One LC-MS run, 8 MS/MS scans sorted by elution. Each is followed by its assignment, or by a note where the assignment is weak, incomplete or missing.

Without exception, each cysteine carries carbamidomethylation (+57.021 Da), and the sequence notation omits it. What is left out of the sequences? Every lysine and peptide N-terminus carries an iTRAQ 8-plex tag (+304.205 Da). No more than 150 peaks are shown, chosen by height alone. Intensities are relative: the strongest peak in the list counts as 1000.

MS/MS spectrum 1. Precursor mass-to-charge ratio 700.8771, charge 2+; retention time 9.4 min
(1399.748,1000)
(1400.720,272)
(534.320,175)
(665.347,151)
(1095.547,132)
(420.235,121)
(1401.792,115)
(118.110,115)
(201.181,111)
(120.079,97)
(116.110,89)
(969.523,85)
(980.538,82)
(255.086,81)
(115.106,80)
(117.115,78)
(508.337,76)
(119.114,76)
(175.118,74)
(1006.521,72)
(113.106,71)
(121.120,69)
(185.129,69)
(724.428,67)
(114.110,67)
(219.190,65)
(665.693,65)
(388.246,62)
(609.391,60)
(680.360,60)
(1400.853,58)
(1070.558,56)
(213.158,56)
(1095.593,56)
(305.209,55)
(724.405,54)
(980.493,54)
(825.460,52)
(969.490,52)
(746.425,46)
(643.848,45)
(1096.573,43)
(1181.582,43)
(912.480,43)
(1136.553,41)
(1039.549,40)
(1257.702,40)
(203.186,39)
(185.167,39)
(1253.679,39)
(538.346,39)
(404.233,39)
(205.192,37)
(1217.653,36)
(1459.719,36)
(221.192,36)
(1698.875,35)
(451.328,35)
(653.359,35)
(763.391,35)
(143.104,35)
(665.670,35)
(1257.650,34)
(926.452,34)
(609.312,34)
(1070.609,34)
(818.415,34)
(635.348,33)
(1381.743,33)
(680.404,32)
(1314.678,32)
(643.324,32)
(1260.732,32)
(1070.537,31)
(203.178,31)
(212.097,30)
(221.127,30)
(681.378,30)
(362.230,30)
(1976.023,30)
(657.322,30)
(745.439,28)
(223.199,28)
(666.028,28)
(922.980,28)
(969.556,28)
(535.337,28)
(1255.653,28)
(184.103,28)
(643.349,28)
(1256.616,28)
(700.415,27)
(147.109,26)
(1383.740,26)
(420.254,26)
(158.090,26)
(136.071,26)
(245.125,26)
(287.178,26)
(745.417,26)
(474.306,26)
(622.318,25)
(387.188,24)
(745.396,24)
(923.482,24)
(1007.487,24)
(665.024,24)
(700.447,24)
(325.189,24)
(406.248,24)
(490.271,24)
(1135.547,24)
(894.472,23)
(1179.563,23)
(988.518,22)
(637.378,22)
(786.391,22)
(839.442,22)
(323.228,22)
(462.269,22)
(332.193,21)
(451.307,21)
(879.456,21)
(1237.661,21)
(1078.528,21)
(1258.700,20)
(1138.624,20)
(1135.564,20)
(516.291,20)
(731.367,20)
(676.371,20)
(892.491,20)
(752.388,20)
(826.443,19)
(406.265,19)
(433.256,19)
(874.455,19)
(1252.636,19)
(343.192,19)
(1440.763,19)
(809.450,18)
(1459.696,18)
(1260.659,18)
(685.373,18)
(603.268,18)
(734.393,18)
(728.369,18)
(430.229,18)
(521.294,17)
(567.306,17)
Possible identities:
- DTQNYLVSR with an M+1 precursor (60%)
Ion assignments:
precursor+: 1399.748
b1+: 420.235
reporter ion: 118.110
reporter ion: 116.110
reporter ion: 115.106
reporter ion: 117.115
reporter ion: 119.114
y1+: 175.118
reporter ion: 113.106
reporter ion: 121.120
reporter ion: 114.110
b6+: 1039.549
b4+: 763.391
b5+: 926.452
y1-NH3+: 158.090
y2-NH3+: 245.125
y4+: 474.306
y5+: 637.378
y7+: 879.456
b7+: 1138.624
y6-NH3+: 734.393
b2+: 521.294

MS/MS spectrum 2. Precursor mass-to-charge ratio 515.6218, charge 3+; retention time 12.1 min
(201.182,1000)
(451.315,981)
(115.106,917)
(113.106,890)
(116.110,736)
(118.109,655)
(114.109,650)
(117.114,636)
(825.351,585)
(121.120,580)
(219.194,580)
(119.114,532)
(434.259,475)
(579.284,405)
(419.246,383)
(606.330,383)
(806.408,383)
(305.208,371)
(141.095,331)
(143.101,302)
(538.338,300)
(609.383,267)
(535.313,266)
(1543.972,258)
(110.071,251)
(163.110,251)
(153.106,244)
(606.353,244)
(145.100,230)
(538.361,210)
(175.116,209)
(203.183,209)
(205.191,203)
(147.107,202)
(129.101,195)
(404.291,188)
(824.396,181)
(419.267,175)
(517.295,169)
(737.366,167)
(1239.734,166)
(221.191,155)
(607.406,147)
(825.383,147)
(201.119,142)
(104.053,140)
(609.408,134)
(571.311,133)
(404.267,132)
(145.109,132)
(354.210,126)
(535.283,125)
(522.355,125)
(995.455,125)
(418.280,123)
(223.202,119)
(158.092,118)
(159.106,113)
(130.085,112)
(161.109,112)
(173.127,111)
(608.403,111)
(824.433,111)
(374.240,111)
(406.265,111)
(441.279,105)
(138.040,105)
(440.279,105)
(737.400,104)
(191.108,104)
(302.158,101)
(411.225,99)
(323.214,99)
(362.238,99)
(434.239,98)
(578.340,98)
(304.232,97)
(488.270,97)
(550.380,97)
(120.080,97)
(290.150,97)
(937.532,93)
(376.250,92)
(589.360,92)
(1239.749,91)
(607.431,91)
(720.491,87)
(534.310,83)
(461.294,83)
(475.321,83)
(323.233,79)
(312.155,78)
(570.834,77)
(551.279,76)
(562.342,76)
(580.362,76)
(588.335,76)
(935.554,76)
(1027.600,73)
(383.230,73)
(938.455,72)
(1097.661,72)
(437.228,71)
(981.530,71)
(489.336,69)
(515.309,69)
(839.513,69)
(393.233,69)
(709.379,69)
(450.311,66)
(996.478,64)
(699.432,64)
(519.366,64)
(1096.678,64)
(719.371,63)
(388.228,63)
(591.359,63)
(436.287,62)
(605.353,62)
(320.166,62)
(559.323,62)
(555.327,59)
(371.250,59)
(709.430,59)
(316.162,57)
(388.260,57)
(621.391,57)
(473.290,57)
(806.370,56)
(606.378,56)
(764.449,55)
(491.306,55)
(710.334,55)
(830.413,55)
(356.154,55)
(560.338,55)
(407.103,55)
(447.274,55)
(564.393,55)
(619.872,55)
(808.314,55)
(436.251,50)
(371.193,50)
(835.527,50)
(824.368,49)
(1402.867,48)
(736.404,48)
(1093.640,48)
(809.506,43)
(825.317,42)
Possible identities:
- NCMDIGVK (99%)
Share of listed intensity explained: 32%; Bond coverage: 5 of 7; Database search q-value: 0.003
Ion assignments:
y1+: 451.315
reporter ion: 115.106
reporter ion: 113.106
reporter ion: 116.110
reporter ion: 118.109
reporter ion: 114.109
reporter ion: 117.114
b4+: 825.351
reporter ion: 121.120
reporter ion: 119.114
b2+: 579.284
y3+: 607.406
immonium M: 104.053
b6+: 995.455
y2+: 550.380
y4+: 720.491

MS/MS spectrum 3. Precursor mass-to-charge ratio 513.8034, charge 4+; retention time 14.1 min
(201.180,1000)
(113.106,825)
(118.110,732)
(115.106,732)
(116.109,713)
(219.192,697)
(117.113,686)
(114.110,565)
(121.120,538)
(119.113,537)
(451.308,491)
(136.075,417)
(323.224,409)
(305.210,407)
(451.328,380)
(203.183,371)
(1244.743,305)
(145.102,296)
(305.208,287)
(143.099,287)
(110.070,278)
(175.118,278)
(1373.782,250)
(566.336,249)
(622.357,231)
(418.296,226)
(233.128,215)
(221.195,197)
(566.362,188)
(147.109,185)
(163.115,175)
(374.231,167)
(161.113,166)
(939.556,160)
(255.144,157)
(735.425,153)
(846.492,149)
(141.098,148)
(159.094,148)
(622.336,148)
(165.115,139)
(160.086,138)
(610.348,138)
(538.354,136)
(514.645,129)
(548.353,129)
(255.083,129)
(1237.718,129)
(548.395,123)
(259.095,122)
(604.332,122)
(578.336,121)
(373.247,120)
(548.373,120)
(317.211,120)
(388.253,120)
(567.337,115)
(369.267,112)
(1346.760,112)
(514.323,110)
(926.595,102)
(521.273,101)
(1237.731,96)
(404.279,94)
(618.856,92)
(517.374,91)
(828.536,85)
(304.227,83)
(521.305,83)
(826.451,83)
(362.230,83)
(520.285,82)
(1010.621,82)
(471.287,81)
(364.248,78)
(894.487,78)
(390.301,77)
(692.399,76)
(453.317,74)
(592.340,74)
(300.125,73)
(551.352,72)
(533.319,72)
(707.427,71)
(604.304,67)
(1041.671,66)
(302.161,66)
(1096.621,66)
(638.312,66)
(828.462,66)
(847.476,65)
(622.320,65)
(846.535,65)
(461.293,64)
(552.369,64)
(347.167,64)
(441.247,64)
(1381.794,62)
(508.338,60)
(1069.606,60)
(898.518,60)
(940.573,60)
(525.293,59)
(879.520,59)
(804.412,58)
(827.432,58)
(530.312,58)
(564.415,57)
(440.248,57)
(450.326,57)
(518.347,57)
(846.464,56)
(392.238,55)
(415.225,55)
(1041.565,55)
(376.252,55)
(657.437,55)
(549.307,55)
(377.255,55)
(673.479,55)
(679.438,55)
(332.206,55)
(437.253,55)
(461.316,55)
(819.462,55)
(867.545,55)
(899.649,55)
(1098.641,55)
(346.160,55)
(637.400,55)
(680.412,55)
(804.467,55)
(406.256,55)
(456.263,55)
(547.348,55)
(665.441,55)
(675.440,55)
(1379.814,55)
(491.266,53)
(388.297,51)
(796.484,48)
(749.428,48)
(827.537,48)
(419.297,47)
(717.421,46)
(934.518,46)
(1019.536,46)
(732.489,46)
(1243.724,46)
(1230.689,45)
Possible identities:
- IVRPGVTTDEIDK with an M+1 precursor (65%)
Ion assignments:
reporter ion: 113.106
reporter ion: 118.110
reporter ion: 115.106
reporter ion: 116.109
reporter ion: 117.113
reporter ion: 114.110
reporter ion: 121.120
reporter ion: 119.113
y1+: 451.308
whole tag: 305.208
y2+: 566.336
b9++: 622.357
b1+: 418.296
y2+ isotope: 567.337
b6+: 926.595
b5+ isotope: 828.536
b7-NH3+: 1010.621
a1+: 390.301
y8-NH3++: 604.304
y2-NH3+: 549.307
b5+: 827.537
b1+ isotope: 419.297
b9+: 1243.724

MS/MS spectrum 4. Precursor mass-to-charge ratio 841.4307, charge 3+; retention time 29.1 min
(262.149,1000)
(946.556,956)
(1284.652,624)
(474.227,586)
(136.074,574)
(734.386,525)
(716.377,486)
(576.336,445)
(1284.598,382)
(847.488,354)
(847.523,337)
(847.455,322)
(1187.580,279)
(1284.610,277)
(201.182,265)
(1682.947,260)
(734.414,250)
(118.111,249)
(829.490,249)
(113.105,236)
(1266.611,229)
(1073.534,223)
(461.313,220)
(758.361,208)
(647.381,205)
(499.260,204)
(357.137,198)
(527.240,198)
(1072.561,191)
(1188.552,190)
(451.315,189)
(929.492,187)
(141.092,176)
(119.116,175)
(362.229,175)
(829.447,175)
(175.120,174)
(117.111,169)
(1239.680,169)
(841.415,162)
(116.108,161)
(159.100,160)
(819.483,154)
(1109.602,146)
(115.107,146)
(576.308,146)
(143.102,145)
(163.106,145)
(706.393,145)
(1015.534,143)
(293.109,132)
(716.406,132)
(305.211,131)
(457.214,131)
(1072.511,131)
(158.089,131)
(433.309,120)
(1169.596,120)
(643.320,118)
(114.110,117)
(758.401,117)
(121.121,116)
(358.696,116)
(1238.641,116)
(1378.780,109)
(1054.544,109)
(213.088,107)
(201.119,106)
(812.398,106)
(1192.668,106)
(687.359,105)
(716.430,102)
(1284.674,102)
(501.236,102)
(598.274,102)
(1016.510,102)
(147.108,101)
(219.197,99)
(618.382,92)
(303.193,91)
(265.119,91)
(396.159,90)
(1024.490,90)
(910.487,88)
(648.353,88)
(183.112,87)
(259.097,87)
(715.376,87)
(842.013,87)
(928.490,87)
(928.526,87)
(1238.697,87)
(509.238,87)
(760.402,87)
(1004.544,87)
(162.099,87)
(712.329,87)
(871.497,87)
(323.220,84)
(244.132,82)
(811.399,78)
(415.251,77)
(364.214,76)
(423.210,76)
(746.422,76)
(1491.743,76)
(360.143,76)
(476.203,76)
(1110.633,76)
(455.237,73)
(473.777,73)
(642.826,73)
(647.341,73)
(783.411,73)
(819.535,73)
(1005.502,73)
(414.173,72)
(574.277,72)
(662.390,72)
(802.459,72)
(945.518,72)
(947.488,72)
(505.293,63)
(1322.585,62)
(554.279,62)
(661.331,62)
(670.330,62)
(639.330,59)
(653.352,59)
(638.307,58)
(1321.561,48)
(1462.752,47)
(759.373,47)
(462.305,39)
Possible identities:
- GVDASLVYEPN[+0.9840]GSGLANVPDSR (50%)
- GVDASLVYEPNGSGLAN[+0.9840]VPDSR (30%)
Ion assignments for the first candidate:
y2+: 262.149
b7+: 946.556
y4+: 474.227
immonium Y: 136.074
b5+: 734.386
b5-H2O+: 716.377
b3+: 576.336
b6+: 847.488
y12+: 1187.580
y13+: 1284.610
reporter ion: 118.111
reporter ion: 113.105
y13-H2O+: 1266.611
y10-H2O++: 499.260
reporter ion: 119.116
b1+: 362.229
y1+: 175.120
reporter ion: 117.111
reporter ion: 116.108
a6+: 819.483
b8+: 1109.602
reporter ion: 115.107
y10+: 1015.534
whole tag: 305.211
y21-NH3++: 1072.511
a2+: 433.309
reporter ion: 114.110
reporter ion: 121.121
b9+: 1238.641
y11-H2O+: 1054.544
internal PN[+0.9840]: 213.088
y9-H2O+: 910.487
y9+: 928.490
b7-H2O+: 928.526

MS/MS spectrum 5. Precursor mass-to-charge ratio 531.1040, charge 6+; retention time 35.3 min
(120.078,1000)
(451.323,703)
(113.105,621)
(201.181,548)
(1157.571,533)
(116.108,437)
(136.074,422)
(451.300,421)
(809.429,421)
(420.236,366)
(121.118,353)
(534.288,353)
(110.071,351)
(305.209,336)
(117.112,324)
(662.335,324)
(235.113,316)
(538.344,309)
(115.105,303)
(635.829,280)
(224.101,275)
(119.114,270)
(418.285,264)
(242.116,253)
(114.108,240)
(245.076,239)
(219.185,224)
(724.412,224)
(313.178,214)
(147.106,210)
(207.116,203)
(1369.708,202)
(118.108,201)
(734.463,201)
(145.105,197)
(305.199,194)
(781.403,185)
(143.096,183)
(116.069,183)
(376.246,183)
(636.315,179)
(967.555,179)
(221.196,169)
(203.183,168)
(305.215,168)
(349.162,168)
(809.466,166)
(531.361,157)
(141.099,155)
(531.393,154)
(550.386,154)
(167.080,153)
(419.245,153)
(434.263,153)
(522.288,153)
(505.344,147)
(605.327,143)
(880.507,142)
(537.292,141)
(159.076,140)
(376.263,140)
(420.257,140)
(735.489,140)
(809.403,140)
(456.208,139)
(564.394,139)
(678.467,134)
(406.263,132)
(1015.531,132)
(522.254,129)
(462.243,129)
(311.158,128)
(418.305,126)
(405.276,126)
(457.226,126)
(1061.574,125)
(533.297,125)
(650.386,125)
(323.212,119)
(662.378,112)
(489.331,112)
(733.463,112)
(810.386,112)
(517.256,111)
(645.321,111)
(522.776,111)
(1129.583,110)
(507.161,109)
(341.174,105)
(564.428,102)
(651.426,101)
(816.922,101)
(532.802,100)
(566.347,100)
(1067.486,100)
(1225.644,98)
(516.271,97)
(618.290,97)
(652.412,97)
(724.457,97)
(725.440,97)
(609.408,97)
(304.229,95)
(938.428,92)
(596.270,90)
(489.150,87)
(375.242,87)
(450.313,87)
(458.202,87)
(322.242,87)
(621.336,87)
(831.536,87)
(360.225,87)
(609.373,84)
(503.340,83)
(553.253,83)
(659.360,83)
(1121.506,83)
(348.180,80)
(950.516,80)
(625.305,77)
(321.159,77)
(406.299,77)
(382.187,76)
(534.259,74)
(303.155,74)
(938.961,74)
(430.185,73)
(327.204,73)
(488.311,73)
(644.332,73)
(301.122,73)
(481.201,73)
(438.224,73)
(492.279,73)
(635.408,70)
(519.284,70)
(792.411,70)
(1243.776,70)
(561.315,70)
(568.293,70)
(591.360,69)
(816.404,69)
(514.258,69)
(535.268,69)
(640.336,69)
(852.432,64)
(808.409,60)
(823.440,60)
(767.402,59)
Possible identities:
- N[+0.9840]NAGFPHNIVFDEDEIPSGVDASK (90%)
- NN[+0.9840]AGFPHNIVFDEDEIPSGVDASK (10%)
Share of listed intensity explained: 37%; Bond coverage: 17 of 23; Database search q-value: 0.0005
Ion assignments for the first candidate:
y1+: 451.323
reporter ion: 113.105
b8+: 1157.571
reporter ion: 116.108
b1+: 420.236
reporter ion: 121.118
b2+: 534.288
immonium H: 110.071
reporter ion: 117.112
b4+: 662.335
y2+: 538.344
reporter ion: 115.105
b9++: 635.829
reporter ion: 119.114
internal PSG: 242.116
reporter ion: 114.108
y4+: 724.412
b10+: 1369.708
reporter ion: 118.108
y3++: 305.199
y7+: 967.555
whole tag: 305.215
internal PHN: 349.162
b3+: 605.327
y6+: 880.507
b5+: 809.403
internal PSGVD: 456.208
internal PHNI: 462.243
b2-NH3+: 517.256
b4-NH3+: 645.321
y18-H2O++: 1129.583
y8++: 532.802
b2-H2O+: 516.271
b14++: 938.428
internal DEDE: 489.150
y7-NH3+: 950.516
internal FPH: 382.187
internal NIV: 327.204
b4-H2O+: 644.332
internal PHNIV: 561.315
b12++: 816.404

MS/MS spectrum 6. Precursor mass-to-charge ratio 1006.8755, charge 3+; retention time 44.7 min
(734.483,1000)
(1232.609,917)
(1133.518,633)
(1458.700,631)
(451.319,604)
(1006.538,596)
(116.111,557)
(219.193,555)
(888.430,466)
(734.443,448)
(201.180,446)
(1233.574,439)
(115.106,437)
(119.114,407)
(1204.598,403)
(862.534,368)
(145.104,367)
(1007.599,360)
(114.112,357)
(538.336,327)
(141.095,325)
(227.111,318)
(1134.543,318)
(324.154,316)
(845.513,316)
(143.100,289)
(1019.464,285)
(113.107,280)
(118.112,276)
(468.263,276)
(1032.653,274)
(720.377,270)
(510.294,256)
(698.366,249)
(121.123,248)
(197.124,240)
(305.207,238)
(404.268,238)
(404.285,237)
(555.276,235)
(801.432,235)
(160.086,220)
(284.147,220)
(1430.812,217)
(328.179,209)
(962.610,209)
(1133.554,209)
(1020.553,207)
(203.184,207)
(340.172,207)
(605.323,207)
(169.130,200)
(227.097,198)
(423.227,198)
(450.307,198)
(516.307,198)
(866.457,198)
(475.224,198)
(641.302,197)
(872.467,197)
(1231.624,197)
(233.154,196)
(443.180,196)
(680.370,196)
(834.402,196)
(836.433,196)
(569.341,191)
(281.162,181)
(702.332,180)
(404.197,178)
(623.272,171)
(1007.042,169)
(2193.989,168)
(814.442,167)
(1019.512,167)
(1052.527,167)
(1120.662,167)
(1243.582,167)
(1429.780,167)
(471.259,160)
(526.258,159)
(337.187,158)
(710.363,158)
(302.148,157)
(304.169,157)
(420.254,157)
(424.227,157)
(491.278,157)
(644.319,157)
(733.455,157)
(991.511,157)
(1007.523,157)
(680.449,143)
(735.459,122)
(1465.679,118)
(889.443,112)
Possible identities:
- YTMTSMNVPEPVMSLAVQPVSK with an M+1 precursor (80%)
Ion assignments:
y4+: 734.483
b8+: 1232.609
b7+: 1133.518
b10+: 1458.700
y1+: 451.319
precursor+++: 1006.538
reporter ion: 116.111
b5+: 888.430
reporter ion: 115.106
reporter ion: 119.114
a8+: 1204.598
y5+: 862.534
reporter ion: 114.112
internal PEP: 324.154
y5-NH3+: 845.513
b6+: 1019.464
reporter ion: 113.107
reporter ion: 118.112
y7+: 1032.653
reporter ion: 121.123
internal VPEP: 423.227
internal PEPVMS: 641.302

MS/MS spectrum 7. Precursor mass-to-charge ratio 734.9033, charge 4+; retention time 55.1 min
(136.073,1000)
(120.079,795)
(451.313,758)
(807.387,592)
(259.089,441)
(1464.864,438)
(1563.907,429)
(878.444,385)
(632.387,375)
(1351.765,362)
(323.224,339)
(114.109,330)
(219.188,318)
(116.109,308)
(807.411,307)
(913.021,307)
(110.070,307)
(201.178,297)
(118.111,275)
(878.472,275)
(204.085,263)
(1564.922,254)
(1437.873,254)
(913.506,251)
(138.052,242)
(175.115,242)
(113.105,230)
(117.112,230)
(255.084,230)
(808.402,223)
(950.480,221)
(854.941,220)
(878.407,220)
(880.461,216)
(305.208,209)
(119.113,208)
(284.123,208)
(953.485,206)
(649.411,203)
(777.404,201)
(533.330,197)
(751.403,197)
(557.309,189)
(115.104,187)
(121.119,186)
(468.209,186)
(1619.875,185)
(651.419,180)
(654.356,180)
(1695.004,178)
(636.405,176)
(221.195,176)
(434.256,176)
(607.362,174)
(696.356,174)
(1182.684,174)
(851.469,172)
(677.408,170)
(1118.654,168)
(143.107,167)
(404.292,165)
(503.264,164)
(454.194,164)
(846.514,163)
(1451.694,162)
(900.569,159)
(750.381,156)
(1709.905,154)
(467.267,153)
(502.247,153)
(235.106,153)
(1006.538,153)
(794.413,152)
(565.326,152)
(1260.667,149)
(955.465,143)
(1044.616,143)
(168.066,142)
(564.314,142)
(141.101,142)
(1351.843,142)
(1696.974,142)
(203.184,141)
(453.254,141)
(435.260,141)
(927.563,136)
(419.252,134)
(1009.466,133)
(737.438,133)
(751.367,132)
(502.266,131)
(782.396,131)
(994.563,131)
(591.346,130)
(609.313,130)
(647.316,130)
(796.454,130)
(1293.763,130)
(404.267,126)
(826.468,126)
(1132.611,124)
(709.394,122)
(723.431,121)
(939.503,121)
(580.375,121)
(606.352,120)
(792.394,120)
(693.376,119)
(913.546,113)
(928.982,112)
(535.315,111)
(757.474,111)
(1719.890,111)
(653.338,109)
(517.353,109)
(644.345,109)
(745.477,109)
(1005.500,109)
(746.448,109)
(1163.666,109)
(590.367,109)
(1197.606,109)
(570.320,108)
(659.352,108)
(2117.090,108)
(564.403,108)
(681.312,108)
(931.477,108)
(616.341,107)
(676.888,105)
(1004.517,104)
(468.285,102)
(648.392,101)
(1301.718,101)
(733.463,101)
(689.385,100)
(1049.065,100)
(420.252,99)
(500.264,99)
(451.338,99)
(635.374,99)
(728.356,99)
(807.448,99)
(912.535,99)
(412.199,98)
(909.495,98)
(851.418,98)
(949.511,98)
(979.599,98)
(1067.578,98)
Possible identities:
- EVVLTPTHLGIVMEYAAGGELFER with an M+1 precursor (99%)
Share of listed intensity explained: 25%; Bond coverage: 15 of 23; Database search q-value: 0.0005
Ion assignments:
immonium Y: 136.073
b11+: 1464.864
y8+: 878.444
b3+: 632.387
b10+: 1351.765
reporter ion: 114.109
reporter ion: 116.109
y7+: 807.411
immonium H: 110.070
reporter ion: 118.111
reporter ion: 113.105
reporter ion: 117.112
reporter ion: 119.113
b2+: 533.330
reporter ion: 115.104
reporter ion: 121.119
b13+: 1695.004
b1+: 434.256
b5+: 846.514
y6+: 750.381
b7+: 1044.616
y4+: 564.314
b8++: 591.346
b4+: 745.477
b8-H2O+: 1163.666
y9-H2O+: 931.477
b14++: 912.535

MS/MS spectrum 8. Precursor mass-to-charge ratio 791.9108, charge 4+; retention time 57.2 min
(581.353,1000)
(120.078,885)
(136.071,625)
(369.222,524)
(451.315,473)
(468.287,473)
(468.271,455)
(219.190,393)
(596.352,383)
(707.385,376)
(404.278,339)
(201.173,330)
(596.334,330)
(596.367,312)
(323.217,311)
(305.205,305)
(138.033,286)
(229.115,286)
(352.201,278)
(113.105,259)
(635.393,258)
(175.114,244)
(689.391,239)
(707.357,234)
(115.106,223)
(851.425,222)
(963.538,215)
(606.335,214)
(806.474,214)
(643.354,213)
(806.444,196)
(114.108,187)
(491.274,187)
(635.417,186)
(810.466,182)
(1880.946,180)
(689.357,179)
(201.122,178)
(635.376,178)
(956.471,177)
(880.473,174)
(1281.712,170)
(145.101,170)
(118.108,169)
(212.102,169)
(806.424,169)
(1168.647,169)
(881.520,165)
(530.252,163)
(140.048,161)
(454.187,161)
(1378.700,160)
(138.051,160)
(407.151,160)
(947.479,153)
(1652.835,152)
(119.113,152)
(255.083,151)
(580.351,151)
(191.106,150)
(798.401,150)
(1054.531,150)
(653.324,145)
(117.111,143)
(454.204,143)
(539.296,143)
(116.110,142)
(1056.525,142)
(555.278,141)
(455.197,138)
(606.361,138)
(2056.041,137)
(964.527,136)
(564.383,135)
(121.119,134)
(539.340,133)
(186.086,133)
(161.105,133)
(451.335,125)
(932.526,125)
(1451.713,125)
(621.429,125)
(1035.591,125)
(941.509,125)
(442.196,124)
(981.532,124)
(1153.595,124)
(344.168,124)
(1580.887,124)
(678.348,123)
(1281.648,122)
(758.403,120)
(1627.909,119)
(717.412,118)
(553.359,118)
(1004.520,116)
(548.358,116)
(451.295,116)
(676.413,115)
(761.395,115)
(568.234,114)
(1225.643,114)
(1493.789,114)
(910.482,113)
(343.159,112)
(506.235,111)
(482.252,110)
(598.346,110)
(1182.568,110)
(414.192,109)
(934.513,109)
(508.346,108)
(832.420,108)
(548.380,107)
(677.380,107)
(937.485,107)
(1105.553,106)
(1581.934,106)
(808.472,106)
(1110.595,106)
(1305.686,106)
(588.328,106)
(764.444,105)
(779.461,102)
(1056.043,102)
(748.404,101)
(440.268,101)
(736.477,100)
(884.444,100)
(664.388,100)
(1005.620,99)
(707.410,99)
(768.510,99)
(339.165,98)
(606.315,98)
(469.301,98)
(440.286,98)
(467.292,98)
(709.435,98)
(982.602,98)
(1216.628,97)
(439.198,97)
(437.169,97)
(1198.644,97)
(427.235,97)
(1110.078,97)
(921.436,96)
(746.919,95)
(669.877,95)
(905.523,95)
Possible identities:
- YIPSN[+0.9840]TFSYYDQVLDATATLGAVPPR (85%)
Share of listed intensity explained: 24%; Bond coverage: 13 of 25; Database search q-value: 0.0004
Ion assignments:
b2+: 581.353
y3+: 369.222
y4+: 468.287
b1+: 468.271
y6+: 596.352
y3-NH3+: 352.201
reporter ion: 113.105
reporter ion: 115.106
reporter ion: 114.108
b5+: 880.473
y13+: 1281.712
reporter ion: 118.108
y12+: 1168.647
y9+: 881.520
b9+: 1378.700
reporter ion: 119.113
reporter ion: 117.111
reporter ion: 116.110
reporter ion: 121.119
y5+: 539.340
y11-H2O+: 1035.591
b6+: 981.532
a2+: 553.359
internal DQV: 343.159
b7-H2O+: 1110.595
a1+: 440.286
y7+: 709.435

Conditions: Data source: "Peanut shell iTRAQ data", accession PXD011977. The analysed material came from Arachis hypogaea. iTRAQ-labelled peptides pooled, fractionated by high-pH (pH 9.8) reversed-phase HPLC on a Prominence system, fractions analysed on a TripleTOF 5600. Recorded for this sample: run type: fraction series; material: shell; extract: high-pH reversed-phase peptide fraction; itraq channels: mixed treatment conditions. Peptides were produced with trypsin as the protease. Mass spectrometer used: TripleTOF 5600.